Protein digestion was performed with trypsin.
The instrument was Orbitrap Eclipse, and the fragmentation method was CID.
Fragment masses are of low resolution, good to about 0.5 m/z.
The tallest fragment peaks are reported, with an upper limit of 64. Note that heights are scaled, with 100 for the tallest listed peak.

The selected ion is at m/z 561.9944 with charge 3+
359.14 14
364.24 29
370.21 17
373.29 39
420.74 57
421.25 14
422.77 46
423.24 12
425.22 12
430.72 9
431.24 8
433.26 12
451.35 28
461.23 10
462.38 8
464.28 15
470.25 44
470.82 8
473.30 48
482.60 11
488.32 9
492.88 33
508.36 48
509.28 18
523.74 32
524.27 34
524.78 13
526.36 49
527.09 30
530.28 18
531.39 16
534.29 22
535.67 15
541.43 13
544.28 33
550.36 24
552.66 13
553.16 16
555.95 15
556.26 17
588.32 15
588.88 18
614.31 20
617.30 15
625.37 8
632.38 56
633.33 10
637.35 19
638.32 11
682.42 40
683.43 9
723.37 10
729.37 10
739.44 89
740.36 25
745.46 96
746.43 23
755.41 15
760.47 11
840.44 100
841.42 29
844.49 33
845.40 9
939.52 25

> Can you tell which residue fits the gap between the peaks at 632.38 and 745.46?
The gap amounts to 113.08; the matching residue is leucine or isoleucine (L/I) at residue mass 113.08.

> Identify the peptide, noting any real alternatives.
(+304.21)-PETIVTGGVTHLR
Chance of being right: 99%
Alternatives: none in contention

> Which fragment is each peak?
840.44 → y8
745.46 → b4
739.44 → y7
420.74 → y8++
632.38 → b3
526.36 → y4
473.30 → b6++
470.25 → y9++
682.42 → y6
844.49 → b5
492.88 → b7-H2O++
527.09 → y10++
841.42 → y8 isotope
740.36 → y7 isotope
939.52 → y9
746.43 → b4 isotope
614.31 → b3-H2O
530.28 → b8++
556.26 → parent-H2O+++
370.21 → y7++
755.41 → b12++
425.22 → y3
633.33 → b3 isotope
683.43 → y6 isotope
845.40 → b5 isotope
625.37 → y5

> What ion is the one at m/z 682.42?
The annotation at m/z 682.42 is y6, which stands for the last 6 residues (GVTHLR), charge 1+.